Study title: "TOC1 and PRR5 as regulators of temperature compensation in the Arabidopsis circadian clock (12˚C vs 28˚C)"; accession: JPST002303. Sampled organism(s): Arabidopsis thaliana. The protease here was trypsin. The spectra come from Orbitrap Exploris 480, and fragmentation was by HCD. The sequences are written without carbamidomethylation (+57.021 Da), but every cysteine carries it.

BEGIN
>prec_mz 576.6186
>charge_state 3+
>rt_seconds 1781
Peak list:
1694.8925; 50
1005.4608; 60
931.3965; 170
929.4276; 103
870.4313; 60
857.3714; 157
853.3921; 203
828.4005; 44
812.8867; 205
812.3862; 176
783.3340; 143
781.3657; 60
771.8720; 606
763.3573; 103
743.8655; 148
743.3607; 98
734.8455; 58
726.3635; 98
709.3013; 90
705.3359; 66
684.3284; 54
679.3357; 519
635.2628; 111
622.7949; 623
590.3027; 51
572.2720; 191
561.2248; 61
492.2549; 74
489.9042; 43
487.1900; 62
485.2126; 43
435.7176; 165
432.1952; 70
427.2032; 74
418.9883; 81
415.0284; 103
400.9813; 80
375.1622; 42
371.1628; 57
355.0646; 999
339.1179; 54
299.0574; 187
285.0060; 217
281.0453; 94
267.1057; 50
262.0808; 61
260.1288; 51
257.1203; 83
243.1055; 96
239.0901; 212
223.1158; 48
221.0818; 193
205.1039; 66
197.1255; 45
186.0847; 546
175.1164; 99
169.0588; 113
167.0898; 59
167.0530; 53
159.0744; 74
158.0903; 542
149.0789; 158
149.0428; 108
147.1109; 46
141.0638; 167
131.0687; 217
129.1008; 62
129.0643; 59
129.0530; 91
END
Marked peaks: y1 at 175.1164, y3 at 432.1952, y7 at 870.4313, y7++ at 435.7176, y8++ at 492.2549, y9++ at 572.2720, y10++ at 622.7949, y11++ at 679.3357, y12++ at 743.3607, y13++ at 771.8720, b2 at 186.0847, b3 at 243.1055, b4 at 371.1628, y7-NH3 at 853.3921, y7-NH3++ at 427.2032, y12-NH3++ at 734.8455, y13-NH3++ at 763.3573, b2-NH3 at 169.0588, a2 at 158.0903, int. AG at 129.0643, int. AGQ at 257.1203, int. TC at 262.0808, int. ITC at 375.1622, y12++ isotope at 743.8655
Match: NAGQITCLPGQRPCR
Confidence: almost certain, 99%
Formula: C69H118N26O22S2; Error: -0.9 ppm; Backbone bonds with an ion: 9 of 14; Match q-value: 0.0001; Neutral mass: 1726.834 Da